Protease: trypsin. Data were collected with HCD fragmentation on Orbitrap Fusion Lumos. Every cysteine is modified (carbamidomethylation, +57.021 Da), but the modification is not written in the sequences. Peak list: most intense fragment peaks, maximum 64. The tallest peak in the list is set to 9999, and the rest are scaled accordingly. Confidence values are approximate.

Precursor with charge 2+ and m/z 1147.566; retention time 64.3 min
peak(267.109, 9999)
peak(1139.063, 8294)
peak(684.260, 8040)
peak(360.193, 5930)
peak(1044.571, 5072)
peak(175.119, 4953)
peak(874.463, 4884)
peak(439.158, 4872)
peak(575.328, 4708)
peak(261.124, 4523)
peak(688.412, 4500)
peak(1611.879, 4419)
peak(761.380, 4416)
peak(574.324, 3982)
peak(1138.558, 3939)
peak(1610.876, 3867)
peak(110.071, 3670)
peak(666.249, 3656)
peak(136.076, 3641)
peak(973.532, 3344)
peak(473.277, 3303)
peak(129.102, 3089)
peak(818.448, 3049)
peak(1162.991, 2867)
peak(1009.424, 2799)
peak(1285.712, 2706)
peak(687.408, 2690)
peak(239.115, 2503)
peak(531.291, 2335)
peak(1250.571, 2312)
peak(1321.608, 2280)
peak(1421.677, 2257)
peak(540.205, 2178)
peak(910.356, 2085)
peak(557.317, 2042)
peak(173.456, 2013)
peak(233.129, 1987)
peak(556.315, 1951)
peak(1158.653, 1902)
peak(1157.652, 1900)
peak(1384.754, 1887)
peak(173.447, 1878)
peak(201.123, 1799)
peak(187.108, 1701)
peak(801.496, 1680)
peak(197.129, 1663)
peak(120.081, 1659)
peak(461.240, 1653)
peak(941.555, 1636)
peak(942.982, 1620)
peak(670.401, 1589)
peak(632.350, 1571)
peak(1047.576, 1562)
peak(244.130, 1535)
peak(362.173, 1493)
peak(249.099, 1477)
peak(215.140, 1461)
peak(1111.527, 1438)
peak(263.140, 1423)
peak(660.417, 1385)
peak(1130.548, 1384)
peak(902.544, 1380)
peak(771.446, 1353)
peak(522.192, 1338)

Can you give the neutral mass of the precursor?
2293.117 Da. Working: subtract the proton mass 1.00728 from the m/z, then multiply by 2.

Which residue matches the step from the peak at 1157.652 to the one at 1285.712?
Peak-to-peak difference 128.060; matches glutamine (Q), residue mass 128.059.

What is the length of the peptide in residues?
Its length is 21 residues.

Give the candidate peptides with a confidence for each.
1. HEGDTGSPEVQIAVLTEEINR, 99%

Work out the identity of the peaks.
267.11 (b2); 1139.06 (precursor-NH3 2+); 684.26 (b7); 1044.57 (y9); 175.12 (y1); 874.46 (y7); 439.16 (b4); 1611.88 (y14 isotope); 761.38 (y6); 1138.56 (precursor-H2O 2+); 1610.88 (y14); 110.07 (immonium H); 666.25 (b7-H2O); 973.53 (y8); 1009.42 (b10); 1285.71 (y11); 239.12 (a2); 531.29 (y4); 1250.57 (b12); 1321.61 (b13); 540.21 (b5); 910.36 (b9); 1158.65 (y10 isotope); 1157.65 (y10); 197.13 (int. LT-H2O); 249.10 (b2-H2O); 215.14 (int. LT); 522.19 (b5-H2O)

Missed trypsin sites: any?
Missed sites: 0.